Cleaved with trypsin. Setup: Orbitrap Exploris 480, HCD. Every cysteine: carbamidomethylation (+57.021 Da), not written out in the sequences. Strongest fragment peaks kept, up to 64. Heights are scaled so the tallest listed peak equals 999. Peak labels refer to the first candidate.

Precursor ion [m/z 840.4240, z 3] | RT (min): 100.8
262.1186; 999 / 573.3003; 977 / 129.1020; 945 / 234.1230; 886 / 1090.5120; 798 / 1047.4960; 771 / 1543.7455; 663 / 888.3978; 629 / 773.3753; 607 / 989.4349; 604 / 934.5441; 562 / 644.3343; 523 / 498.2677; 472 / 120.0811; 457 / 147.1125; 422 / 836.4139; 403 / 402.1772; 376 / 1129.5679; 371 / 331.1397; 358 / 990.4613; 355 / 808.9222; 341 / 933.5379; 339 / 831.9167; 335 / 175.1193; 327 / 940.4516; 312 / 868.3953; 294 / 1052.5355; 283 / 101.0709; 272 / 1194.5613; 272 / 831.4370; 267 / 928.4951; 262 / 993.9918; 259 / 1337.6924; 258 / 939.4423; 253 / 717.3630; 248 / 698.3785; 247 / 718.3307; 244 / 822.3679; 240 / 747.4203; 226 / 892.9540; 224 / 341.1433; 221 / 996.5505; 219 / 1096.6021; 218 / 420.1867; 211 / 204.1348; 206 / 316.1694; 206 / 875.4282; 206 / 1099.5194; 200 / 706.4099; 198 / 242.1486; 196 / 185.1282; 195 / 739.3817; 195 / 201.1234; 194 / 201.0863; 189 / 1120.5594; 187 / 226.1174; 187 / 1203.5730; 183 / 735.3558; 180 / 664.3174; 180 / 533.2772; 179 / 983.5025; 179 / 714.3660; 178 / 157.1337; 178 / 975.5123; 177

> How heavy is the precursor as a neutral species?
2518.250 Da, from (m/z − 1.00728) × 3.

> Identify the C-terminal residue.
Arginine [R].

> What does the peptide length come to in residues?
Residue count: 23.

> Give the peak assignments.
175.1193 is y1, 573.3003 is y5, 644.3343 is y6, 773.3753 is y7, 888.3978 is y8, 989.4349 is y9, 1090.5120 is y10, 1203.5730 is y11, 1543.7455 is y14, 836.4139 is y15²⁺, 892.9540 is y16²⁺, 993.9918 is y18²⁺, 1129.5679 is y21²⁺, 262.1186 is b2, 420.1867 is b4, 533.2772 is b5, 664.3174 is b6, 735.3558 is b7, 1120.5594 is y21-H2O²⁺, 331.1397 is b3-H2O, 402.1772 is b4-H2O, 718.3307 is b7-NH3, 234.1230 is a2, 157.1337 is int AL-CO, 185.1282 is int AL, 201.0863 is int EA, 242.1486 is int QI, 316.1694 is int ALM, 341.1433 is int PDQ, 101.0709 is imm. Q, 120.0811 is imm. F

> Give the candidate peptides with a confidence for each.
NFSALMALKPDQITTDEAPATER
How sure: 99%
Not ruled out: none found